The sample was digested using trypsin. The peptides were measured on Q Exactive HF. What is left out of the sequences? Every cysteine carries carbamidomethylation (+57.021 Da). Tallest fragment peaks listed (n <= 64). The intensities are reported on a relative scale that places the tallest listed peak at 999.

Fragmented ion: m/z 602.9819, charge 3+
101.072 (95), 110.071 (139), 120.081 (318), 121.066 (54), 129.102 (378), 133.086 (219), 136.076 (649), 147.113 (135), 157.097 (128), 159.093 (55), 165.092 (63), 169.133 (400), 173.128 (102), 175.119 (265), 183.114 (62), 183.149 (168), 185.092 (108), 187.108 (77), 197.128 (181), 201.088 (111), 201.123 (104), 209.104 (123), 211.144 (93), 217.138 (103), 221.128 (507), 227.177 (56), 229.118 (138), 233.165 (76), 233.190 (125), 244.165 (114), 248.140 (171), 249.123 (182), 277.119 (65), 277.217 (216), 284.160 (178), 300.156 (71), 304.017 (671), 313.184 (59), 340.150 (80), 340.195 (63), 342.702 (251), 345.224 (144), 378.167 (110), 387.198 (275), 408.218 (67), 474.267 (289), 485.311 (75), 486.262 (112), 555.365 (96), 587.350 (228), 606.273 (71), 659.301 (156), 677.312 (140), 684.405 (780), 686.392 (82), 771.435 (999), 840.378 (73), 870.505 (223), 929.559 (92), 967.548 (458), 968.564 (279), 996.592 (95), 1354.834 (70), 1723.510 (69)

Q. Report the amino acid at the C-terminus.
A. The residue is arginine (R).

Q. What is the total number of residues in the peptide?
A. Number of residues: 16.

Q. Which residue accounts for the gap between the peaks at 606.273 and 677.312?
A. Spacing 71.039 -> alanine (A), residue mass 71.037.

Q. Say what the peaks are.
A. 175.119 (y1), 345.224 (y3), 474.267 (y4), 587.350 (y5), 684.405 (y6), 342.702 (y6²⁺), 771.435 (y7), 870.505 (y8), 967.548 (y9), 249.123 (b2), 378.167 (b3), 606.273 (b5), 677.312 (b6), 840.378 (b7), 659.301 (b6-H2O), 221.128 (a2), 157.097 (int SP-CO), 169.133 (int PV-CO), 183.149 (int PI-CO), 185.092 (int SP), 187.108 (int VS), 197.128 (int PV), 201.088 (int EA), 201.123 (int EV-CO), 211.144 (int PI), 229.118 (int EV), 277.119 (int FE), 284.160 (int PVS), 300.156 (int VEA), 120.081 (immonium F), 136.076 (immonium Y)

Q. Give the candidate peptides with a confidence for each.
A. TFEVEAYPVSPIEGLR 0.99